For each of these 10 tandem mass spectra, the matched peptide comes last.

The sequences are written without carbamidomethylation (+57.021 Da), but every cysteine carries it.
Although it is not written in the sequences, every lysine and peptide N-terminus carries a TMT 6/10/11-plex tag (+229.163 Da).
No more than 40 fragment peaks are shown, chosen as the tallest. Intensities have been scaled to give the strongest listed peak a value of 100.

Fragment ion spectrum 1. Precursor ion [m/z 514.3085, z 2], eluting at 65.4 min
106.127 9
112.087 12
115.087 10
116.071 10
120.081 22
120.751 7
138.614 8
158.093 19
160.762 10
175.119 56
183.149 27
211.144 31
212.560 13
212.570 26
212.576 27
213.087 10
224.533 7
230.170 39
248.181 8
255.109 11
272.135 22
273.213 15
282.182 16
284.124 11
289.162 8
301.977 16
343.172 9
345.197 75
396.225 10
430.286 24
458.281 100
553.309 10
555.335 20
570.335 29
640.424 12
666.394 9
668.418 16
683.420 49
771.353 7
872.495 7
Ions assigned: 112.087 immonium R-NH3; 158.093 y1-NH3; 175.119 y1; 183.149 int LP-CO; 211.144 int LP; 230.170 whole tag; 272.135 y2-NH3; 282.182 int PLA; 289.162 y2; 343.172 y3-NH3; 345.197 b1; 396.225 int PLAN; 430.286 a2; 458.281 b2; 553.309 y5-NH3; 555.335 b3; 570.335 y5; 640.424 a4; 666.394 y6-NH3; 668.418 b4; 683.420 y6
Best match: DLPLANR
Reliability: 99%

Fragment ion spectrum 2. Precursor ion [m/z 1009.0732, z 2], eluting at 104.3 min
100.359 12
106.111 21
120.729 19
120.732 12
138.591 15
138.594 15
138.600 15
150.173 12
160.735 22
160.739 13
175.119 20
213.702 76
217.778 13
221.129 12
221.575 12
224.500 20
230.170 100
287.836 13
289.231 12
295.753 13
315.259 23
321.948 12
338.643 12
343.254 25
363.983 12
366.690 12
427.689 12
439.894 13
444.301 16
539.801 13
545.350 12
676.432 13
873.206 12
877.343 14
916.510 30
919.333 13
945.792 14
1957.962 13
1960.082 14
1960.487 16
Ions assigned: 175.119 y1; 230.170 whole tag; 315.259 a1; 343.254 b1; 444.301 b2; 545.350 b3; 916.510 y8
Best match: LTTLGTLGDEILGEISR
Reliability: 90%

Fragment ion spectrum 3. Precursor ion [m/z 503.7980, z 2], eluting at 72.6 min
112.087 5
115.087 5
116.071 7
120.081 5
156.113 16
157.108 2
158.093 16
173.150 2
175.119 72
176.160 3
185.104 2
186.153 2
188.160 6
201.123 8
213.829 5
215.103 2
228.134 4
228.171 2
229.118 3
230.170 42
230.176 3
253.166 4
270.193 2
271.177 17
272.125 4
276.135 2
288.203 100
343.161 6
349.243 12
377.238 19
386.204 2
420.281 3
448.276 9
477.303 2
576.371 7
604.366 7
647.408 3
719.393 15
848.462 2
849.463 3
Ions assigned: 112.087 immonium R-NH3; 120.081 immonium F; 157.108 y1-H2O; 158.093 y1-NH3; 175.119 y1; 201.123 int DI-CO; 215.103 int VD; 228.134 int AGV; 229.118 int DI; 230.170 whole tag; 270.193 y2-H2O; 271.177 y2-NH3; 272.125 int GVD; 288.203 y2; 343.161 int AGVD; 349.243 a1; 377.238 b1; 386.204 y3-NH3; 420.281 a2; 448.276 b2; 477.303 a3; 576.371 a4; 604.366 b4; 719.393 b5
Best match: FAGVDIR
Reliability: 99%

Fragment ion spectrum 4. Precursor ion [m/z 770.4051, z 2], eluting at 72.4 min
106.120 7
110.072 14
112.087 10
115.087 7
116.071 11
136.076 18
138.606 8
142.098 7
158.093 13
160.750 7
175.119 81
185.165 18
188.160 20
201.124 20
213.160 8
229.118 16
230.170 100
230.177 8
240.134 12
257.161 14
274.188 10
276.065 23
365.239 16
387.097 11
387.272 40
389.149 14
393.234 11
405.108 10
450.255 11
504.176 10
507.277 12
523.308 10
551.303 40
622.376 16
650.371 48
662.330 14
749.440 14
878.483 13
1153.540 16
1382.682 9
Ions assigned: 112.087 immonium R-NH3; 136.076 immonium Y; 158.093 y1-NH3; 175.119 y1; 185.165 int IV-CO; 201.124 int TV; 213.160 int IV; 229.118 int VE; 230.170 whole tag; 257.161 y2-NH3; 274.188 y2; 276.065 int CD; 365.239 a1; 387.097 int ECD-H2O; 387.272 y3; 389.149 int VEC; 393.234 b1; 405.108 int ECD; 450.255 b2; 504.176 int VECD; 523.308 a3; 551.303 b3; 622.376 a4; 650.371 b4; 662.330 y5; 749.440 b5; 878.483 b6; 1153.540 b8
Best match: YGTVVECDIVR
Reliability: 99%

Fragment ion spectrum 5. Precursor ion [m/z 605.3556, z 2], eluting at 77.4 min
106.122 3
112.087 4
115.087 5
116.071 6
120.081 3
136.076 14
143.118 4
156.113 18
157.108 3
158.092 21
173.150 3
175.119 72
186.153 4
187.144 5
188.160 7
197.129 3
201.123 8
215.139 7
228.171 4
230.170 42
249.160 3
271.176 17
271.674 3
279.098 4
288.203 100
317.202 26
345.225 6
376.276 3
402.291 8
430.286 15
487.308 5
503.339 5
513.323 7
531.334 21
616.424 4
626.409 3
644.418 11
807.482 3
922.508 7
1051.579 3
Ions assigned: 112.087 immonium R-NH3; 136.076 immonium Y; 157.108 y1-H2O; 158.092 y1-NH3; 175.119 y1; 187.144 int IT-CO; 197.129 int IT-H2O; 215.139 int IT; 230.170 whole tag; 271.176 y2-NH3; 279.098 int YD; 288.203 y2; 317.202 b1; 402.291 a2; 430.286 b2; 503.339 a3; 513.323 b3-H2O; 531.334 b3; 616.424 a4; 626.409 b4-H2O; 644.418 b4; 807.482 b5; 922.508 b6
Best match: SITLYDIR
Reliability: 99%

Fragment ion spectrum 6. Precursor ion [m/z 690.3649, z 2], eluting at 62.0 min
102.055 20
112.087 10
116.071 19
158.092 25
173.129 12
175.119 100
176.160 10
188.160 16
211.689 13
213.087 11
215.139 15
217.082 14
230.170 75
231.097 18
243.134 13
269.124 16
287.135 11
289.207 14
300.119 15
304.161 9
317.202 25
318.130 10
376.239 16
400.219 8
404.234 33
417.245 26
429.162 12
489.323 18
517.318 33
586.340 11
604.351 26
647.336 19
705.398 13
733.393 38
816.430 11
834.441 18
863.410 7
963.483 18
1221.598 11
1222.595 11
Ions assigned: 102.055 immonium E; 112.087 immonium R-NH3; 158.092 y1-NH3; 175.119 y1; 213.087 int ET-H2O; 215.139 int EL-CO; 217.082 int SE; 230.170 whole tag; 231.097 int ET; 243.134 int EL; 287.135 y2-NH3; 289.207 a1; 300.119 int SET-H2O; 304.161 y2; 317.202 b1; 318.130 int SET; 376.239 a2; 400.219 y3-NH3; 404.234 b2; 417.245 y3; 489.323 a3; 517.318 b3; 586.340 b4-H2O; 604.351 b4; 647.336 y5; 705.398 a5; 733.393 b5; 816.430 b6-H2O; 834.441 b6; 863.410 y7; 963.483 b7
Best match: SSISETELER
Reliability: 99%

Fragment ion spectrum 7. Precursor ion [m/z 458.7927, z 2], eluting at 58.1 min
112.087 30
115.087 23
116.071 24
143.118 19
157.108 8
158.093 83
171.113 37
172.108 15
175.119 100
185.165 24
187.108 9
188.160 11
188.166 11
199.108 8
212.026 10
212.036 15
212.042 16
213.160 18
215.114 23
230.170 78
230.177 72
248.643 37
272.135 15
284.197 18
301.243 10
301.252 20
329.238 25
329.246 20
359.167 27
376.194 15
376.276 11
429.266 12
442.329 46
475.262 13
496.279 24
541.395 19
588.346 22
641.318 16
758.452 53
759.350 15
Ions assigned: 112.087 immonium R-NH3; 157.108 y1-H2O; 158.093 y1-NH3; 175.119 y1; 215.114 y2-NH3; 230.170 whole tag; 272.135 y3-NH3; 301.243 a1; 329.238 b1; 359.167 y4-NH3; 376.194 y4; 475.262 y5; 541.395 b3; 588.346 y6
Best match: VIVSGGR
Reliability: 99%

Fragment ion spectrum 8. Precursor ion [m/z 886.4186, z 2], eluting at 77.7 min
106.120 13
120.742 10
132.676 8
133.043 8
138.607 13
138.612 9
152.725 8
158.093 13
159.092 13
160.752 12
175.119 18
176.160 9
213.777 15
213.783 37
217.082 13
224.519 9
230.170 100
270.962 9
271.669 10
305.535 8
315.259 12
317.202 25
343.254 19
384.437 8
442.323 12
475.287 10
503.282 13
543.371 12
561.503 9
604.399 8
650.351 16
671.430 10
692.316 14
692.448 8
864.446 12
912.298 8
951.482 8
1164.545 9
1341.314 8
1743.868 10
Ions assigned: 133.043 immonium C(cam); 158.093 y1-NH3; 159.092 immonium W; 175.119 y1; 230.170 whole tag; 317.202 b1; 475.287 a2; 503.282 b2; 650.351 b3; 692.316 y6; 864.446 b5; 951.482 b6
Best match: SWFVDSEVCSNGR
Reliability: 99%

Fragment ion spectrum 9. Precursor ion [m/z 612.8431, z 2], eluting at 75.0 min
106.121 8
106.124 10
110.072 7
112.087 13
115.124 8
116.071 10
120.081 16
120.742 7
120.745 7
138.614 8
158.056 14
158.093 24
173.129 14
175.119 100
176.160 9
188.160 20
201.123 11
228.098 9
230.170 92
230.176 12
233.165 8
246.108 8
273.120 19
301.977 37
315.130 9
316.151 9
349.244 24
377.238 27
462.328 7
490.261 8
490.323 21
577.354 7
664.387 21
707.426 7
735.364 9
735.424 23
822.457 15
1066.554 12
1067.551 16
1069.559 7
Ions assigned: 112.087 immonium R-NH3; 120.081 immonium F; 158.093 y1-NH3; 173.129 int LS-CO; 175.119 y1; 201.123 int LS; 228.098 int SSA-H2O; 230.170 whole tag; 246.108 int SSA; 273.120 y2-NH3; 316.151 int SLD; 349.244 a1; 377.238 b1; 462.328 a2; 490.261 y4; 490.323 b2; 577.354 b3; 664.387 b4; 707.426 a5; 735.364 y7; 735.424 b5; 822.457 b6
Best match: FLSSASLDR
Reliability: 99%

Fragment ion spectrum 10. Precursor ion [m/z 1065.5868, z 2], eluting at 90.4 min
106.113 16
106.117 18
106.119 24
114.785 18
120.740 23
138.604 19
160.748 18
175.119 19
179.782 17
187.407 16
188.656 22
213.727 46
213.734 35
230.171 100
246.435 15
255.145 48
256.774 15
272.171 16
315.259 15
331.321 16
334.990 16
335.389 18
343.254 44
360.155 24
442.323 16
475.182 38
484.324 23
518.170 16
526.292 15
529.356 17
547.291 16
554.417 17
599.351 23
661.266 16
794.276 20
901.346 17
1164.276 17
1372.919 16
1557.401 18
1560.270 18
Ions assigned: 175.119 y1; 230.171 whole tag; 255.145 y2-NH3; 272.171 y2; 315.259 a1; 343.254 b1; 360.155 int PFD; 442.323 b2; 475.182 int PFDD; 484.324 y4; 529.356 b3; 599.351 y5
Best match: IVSTEVLSNPFDDIVPR
Reliability: 90%

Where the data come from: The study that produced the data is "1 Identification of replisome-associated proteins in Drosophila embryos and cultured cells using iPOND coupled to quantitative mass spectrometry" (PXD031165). The sample under study is from Drosophila melanogaster. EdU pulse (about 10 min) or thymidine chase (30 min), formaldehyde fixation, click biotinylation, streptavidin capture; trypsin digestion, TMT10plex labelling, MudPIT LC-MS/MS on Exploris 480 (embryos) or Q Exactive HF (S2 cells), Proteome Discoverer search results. Experimental condition: material: whole embryos; time: 3-5 h after egg laying (post-MZT); extract: iPOND streptavidin pull-down of EdU-labelled nascent chromatin; multiplexed conditions: EdU pulse and thymidine chase replicates. Cleaved with trypsin. Which fragmentation method? HCD.